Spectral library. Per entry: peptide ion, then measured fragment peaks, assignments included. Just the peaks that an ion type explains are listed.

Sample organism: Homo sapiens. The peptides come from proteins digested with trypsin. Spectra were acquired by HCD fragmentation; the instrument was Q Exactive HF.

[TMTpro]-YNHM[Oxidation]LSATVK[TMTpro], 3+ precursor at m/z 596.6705
110.072 100 immonium H;
136.076 2 immonium Y;
173.129 3 internal LS-CO;
201.124 2 internal LS;
233.132 8 internal M[Oxidation]L-CO;
242.114 2 internal SAT-H2O;
252.109 2 internal NH;
260.125 2 internal SAT;
261.127 5 internal M[Oxidation]L;
285.102 2 internal HM[Oxidation];
305.215 12 intact tag;
348.160 2 internal M[Oxidation]LS;
351.187 2 b_3-H2O^2;
351.680 11 b_3-NH3^2;
360.194 100 b_3^2;
424.705 3 b_4-H2O^2;
425.198 8 b_4-NH3^2;
433.712 44 b_4^2;
440.283 4 a_1;
451.320 65 y_1;
468.278 14 b_1;
490.253 8 b_5^2;
524.764 10 b_6-H2O^2;
533.769 4 b_6^2;
550.389 30 y_2;
554.328 7 a_2;
560.284 2 b_7-H2O^2;
582.321 98 b_2;
610.808 4 b_8-H2O^2;
651.437 34 y_3;
691.384 13 a_3;
702.352 4 b_3-NH3;
704.463 3 y_4-H2O;
719.380 25 b_3;
722.474 23 y_4;
791.496 5 y_5-H2O;
802.419 3 b_4-CH4SO;
809.506 28 y_5;
904.576 2 y_6-H2O;
922.590 12 y_6;
1005.626 3 y_7-CH4SO
Reliability: 0.99

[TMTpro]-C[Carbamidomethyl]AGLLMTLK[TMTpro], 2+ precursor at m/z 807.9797
284.195 4 internal GLL;
305.214 42 intact tag;
437.251 11 a_1;
451.320 100 y_1;
465.245 53 b_1;
536.283 22 b_2;
564.405 28 y_2;
593.303 44 b_3;
665.451 33 y_3;
678.394 25 a_4;
706.388 66 b_4;
791.473 5 a_5;
796.492 41 y_4;
819.473 77 b_5;
909.575 25 y_5;
950.512 36 b_6;
1022.663 5 y_6;
1033.550 13 b_7-H2O;
1051.562 29 b_7;
1079.682 18 y_7;
1146.636 12 b_8-H2O;
1150.717 15 y_8;
1164.650 5 b_8
Reliability: 0.99